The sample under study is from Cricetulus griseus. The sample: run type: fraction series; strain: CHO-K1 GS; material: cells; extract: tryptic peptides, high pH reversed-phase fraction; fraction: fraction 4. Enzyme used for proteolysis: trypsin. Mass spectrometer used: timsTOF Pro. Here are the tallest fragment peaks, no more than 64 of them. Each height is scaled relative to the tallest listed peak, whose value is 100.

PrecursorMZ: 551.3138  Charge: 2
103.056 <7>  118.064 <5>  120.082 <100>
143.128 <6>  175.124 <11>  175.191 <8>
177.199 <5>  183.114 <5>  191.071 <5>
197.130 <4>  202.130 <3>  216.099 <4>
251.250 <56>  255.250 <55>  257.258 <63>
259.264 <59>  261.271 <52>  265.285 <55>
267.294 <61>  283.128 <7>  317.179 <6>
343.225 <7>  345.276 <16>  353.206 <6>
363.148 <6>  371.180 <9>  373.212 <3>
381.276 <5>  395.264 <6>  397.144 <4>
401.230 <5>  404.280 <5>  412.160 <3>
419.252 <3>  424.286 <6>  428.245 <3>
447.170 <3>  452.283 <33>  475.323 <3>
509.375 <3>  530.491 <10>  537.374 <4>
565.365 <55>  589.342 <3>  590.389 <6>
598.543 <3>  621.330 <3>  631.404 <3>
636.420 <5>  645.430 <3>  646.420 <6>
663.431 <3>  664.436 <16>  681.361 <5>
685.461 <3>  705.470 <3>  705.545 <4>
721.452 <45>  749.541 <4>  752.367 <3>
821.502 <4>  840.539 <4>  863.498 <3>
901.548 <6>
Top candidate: [TMTpro]-FLVGFTN (0.85)
Modifications: a TMTpro tag on the N-terminus
Chemical formula: C47[13C]7H81N9[15N]2O13
Theoretical neutral mass: 1100.6191 Da
Mass error: -5.5 ppm
Explained intensity: 30%
Bonds covered: 4 of 6
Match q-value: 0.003
Neutral mass: 1100.613 Da
Peptide ends: one end was not made by the enzyme
Identified fragments:
120.082  imm F
216.099  y2-H2O
424.286  a1
452.283  b1
537.374  a2
565.365  b2
646.420  b3-H2O
664.436  b3
721.452  b4